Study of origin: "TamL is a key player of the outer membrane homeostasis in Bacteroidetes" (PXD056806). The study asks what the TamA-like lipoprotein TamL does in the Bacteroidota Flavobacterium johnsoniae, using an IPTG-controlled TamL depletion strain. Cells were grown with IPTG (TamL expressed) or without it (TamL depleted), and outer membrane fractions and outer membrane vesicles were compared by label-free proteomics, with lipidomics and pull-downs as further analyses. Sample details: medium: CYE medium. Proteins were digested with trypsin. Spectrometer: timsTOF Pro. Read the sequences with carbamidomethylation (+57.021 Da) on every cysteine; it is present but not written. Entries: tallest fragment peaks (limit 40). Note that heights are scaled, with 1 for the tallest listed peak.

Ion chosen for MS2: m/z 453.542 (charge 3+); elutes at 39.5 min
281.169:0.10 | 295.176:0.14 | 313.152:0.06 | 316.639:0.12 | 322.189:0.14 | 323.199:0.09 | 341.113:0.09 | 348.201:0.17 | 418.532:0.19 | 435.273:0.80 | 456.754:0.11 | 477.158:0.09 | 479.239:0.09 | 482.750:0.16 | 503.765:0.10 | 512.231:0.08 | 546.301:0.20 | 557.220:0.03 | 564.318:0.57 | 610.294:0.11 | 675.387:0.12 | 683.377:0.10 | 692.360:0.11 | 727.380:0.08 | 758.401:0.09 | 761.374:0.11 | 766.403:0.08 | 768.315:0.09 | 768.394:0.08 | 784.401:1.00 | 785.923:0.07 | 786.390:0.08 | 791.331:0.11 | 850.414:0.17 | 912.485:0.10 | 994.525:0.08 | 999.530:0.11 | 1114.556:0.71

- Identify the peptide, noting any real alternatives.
  DEDSKGYEIFR (90%)

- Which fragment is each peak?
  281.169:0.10 [none] | 295.176:0.14 [none] | 313.152:0.06 [none] | 316.639:0.12 [none] | 322.189:0.14 [y2] | 323.199:0.09 [none] | 341.113:0.09 [none] | 348.201:0.17 [none] | 418.532:0.19 [none] | 435.273:0.80 [y3] | 456.754:0.11 [y7 2+] | 477.158:0.09 [none] | 479.239:0.09 [none] | 482.750:0.16 [none] | 503.765:0.10 [none] | 512.231:0.08 [none] | 546.301:0.20 [y4-H2O] | 557.220:0.03 [b5-H2O] | 564.318:0.57 [y4] | 610.294:0.11 [none] | 675.387:0.12 [none] | 683.377:0.10 [none] | 692.360:0.11 [none] | 727.380:0.08 [y5] | 758.401:0.09 [none] | 761.374:0.11 [none] | 766.403:0.08 [none] | 768.315:0.09 [none] | 768.394:0.08 [none] | 784.401:1.00 [y6] | 785.923:0.07 [none] | 786.390:0.08 [none] | 791.331:0.11 [none] | 850.414:0.17 [none] | 912.485:0.10 [none] | 994.525:0.08 [none] | 999.530:0.11 [y8] | 1114.556:0.71 [y9]

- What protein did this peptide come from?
  3-methyl-2-oxobutanoate dehydrogenase (2-methylpropanoyl-transferring) (BKM63_21700, A0A1J7BMX7), residues 243 to 253; number of other genes with the same peptide: 1.

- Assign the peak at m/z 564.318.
  The ion at m/z 564.318 is y4, corresponding to the last 4 residues (EIFR), charge 1+.